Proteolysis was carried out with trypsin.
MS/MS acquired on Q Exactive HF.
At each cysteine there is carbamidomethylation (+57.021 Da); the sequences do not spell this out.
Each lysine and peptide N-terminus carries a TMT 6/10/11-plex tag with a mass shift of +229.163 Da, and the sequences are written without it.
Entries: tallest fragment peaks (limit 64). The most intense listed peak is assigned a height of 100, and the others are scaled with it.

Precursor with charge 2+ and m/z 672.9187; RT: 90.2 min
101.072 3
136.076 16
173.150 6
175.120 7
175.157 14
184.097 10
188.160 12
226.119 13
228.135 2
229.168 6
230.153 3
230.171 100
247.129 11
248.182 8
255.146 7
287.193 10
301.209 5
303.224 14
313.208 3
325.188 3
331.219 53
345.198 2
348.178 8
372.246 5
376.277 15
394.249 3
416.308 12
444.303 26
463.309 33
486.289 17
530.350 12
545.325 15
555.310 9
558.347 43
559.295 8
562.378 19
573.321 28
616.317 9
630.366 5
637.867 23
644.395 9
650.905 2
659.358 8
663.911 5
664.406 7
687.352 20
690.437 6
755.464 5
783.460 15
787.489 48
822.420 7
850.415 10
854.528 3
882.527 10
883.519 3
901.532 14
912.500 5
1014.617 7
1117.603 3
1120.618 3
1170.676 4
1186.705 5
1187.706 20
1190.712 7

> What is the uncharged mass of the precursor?
That works out to 1343.823 Da: (m/z − 1.00728) × 2.

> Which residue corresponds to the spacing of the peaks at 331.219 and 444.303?
Observed difference: 113.084. Matching residue: leucine or isoleucine (L/I). Residue mass: 113.084.

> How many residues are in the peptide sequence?
Number of residues: 8.

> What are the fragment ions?
tag ion 230.171
b1 331.219
y5 787.489
b3 558.347
y2 463.309
b2 444.303
y3 562.378
y1 376.277
b5 783.460
a1 303.224
y6 901.532
int(PQ) 226.119
a2 416.308
a3 530.350
b6 882.527
y7 1014.617
precursor-NH3²⁺ 664.406
y4 690.437
a5 755.464
precursor-H2O²⁺ 663.911
y5²⁺ 394.249
a6 854.528
int(INP) 325.188
imm Q 101.072
y6-H2O 883.519
int(IN) 228.135

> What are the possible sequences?
TINPQVSK
Reliability: high, 99%

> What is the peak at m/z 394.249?
m/z: 394.249 | Ion: y5²⁺ | Description: the last 5 residues (PQVSK), charge 2+